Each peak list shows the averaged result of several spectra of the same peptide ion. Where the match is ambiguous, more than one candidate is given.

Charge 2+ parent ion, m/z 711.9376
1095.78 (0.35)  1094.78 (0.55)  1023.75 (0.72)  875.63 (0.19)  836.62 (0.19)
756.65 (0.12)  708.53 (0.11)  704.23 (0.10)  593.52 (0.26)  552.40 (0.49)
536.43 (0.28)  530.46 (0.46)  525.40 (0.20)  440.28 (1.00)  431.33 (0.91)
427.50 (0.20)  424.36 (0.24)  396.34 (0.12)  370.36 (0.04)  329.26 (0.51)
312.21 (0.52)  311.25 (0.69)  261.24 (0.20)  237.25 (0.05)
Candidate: QSLAGIPLLVLGNK - almost certain
Monoisotopic mass: 1421.8606 Da
Bond coverage: 7 of 13
Order not fixed by the main ion series: Q1-L3, G5-I6, L11-G12, N13-K14
Fragment assignments:
261.24  y2+
311.25  b3-H2O+
329.26  b3+
427.50  y8++
431.33  y4+
440.28  b5-NH3+
530.46  y5+
552.40  b6-H2O+
756.65  y7+
836.62  y8-NH3+
875.63  b9-H2O+
1023.75  y10+
1094.78  y11+
1095.78  y11+ isotope

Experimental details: The analysed material came from Zea mays. These are HCD spectra. Fragment masses are of low resolution, good to about 0.5 m/z.